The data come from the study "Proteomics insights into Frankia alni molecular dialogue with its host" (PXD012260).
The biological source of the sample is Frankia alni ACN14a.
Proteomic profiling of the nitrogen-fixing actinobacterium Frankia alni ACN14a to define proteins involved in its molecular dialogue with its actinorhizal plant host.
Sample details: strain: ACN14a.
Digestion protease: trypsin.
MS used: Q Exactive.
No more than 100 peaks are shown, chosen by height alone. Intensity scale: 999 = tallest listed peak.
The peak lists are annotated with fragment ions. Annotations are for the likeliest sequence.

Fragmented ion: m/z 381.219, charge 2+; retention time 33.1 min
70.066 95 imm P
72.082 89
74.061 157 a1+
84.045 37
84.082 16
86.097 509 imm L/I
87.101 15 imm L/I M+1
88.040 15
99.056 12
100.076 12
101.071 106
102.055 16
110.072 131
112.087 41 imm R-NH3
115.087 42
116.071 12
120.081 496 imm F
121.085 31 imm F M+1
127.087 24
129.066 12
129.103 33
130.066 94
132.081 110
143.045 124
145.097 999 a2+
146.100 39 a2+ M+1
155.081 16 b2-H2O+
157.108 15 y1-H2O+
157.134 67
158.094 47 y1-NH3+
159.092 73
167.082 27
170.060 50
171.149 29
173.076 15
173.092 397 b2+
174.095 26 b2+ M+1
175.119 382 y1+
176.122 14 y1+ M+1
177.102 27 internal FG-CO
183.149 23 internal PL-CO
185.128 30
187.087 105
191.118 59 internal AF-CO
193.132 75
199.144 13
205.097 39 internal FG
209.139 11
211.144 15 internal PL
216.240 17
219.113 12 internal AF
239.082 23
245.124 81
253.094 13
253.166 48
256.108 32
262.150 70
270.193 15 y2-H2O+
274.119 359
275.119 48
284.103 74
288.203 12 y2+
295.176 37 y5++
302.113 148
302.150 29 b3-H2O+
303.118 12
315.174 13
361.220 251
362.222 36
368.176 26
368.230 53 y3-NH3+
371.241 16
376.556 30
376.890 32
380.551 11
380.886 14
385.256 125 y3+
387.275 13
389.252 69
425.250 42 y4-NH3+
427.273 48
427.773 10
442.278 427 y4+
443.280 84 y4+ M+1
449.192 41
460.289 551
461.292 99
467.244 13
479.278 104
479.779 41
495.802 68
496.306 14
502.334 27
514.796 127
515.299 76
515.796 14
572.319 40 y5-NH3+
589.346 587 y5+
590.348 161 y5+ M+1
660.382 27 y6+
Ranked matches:
1. TAFGPLR: almost certain, 99%
Modified residues: none; Chemical formula: C35H56N10O9; Share of listed intensity explained: 56%; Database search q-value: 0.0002; Species: Frankia alni; Neutral mass: 760.423 Da; Order not shown by the fragments: none